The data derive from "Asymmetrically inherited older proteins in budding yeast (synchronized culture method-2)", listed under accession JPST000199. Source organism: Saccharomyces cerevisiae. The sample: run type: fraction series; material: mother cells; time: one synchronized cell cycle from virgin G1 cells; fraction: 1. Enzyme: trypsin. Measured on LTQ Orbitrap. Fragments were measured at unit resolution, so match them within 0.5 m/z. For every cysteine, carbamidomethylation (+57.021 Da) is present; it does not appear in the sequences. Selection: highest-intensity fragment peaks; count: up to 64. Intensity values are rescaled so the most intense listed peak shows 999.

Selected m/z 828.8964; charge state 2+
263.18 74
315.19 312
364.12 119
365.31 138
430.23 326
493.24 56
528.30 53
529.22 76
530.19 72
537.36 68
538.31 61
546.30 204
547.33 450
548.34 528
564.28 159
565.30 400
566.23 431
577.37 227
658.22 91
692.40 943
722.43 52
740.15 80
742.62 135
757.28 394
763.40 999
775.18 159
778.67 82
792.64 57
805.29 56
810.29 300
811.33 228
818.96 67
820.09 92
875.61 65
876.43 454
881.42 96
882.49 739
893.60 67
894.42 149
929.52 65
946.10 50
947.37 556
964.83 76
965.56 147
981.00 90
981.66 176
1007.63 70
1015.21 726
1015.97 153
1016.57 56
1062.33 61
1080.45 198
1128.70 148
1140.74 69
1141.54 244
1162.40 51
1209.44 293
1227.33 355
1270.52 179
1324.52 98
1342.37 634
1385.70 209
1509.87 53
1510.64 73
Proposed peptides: {"ATVDECVLADFDPAK(+6)": "medium"}
Observed mass: 1655.778 Da
Assignments:
m/z 565.30: y5-H2O
m/z 658.22: b6-H2O
m/z 757.28: b7-H2O
m/z 820.09: parent-H2O++
m/z 882.49: y8
m/z 981.66: y9
m/z 1141.54: y10
m/z 1270.52: y11
m/z 1385.70: y12